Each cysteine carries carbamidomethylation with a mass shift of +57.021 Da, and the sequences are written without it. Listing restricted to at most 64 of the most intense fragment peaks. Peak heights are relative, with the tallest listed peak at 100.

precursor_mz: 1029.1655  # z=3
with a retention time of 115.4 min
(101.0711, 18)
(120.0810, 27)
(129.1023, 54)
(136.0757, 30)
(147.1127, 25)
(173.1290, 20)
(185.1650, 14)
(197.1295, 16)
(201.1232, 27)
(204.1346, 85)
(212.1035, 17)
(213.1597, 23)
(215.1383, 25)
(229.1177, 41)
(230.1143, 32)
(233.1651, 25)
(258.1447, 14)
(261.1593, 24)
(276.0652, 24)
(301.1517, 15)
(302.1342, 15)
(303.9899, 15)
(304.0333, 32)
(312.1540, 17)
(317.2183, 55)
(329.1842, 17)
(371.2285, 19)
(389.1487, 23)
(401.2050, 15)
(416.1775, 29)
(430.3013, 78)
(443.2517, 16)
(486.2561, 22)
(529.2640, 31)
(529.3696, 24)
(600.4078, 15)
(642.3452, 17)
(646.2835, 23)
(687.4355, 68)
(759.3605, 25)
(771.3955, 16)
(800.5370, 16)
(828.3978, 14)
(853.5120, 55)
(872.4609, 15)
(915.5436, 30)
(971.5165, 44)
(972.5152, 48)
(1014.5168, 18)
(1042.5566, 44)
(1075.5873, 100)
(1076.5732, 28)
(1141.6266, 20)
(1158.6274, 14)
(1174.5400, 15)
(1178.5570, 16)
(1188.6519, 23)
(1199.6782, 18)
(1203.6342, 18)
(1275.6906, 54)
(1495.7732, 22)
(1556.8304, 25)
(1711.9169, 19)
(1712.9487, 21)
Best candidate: LDTQALEKDCSQNSGYSICDISAVLIGK
Match probability: 99%
Other candidates: none
Molecular formula: C129H213N35O48S2; Monoisotopic mass: 3084.4744 Da; Mass error: +0.1 ppm; Share of listed intensity explained: 62%; Order not shown by the fragments: L1-D2, T3-A5, K8-D9, S11-S14, G15-Y16
Peak assignments: Imm-Q 101.0711; y1-H2O 129.1023; Imm-Y 136.0757; y1 147.1127; int(VL-CO) 185.1650; a2 201.1232; y2 204.1346; int(TQ-H2O) 212.1035; int(VL) 213.1597; b2 229.1177; int(TQ) 230.1143; int(EK) 258.1447; int(DC) 276.0652; int(TQA) 301.1517; b3-H2O 312.1540; y3 317.2183; int(LEK) 371.2285; int(ICD) 389.1487; int(DTQA) 416.1775; y4 430.3013; int(LEKD) 486.2561; b5 529.2640; y5 529.3696; y6 600.4078; b6 642.3452; y7 687.4355; b7 771.3955; y8 800.5370; y9 915.5436; b9 1014.5168; y10 1075.5873; b10 1174.5400; y11 1188.6519; y12 1275.6906; y14 1495.7732

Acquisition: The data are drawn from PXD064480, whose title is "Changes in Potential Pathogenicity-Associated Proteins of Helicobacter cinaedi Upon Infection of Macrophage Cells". organism=Helicobacter cinaedi CCUG 18818 = ATCC BAA-847. Proteome of Helicobacter cinaedi strain BAA-847 was profiled under standard culture conditions and after 24 h infection of M1-type macrophages derived from donor blood, to find proteins linked to pathogenicity and foam cell formation. Sample conditions: strain: ATCC BAA-847. Protease: trypsin. Instrument used: Q Exactive HF.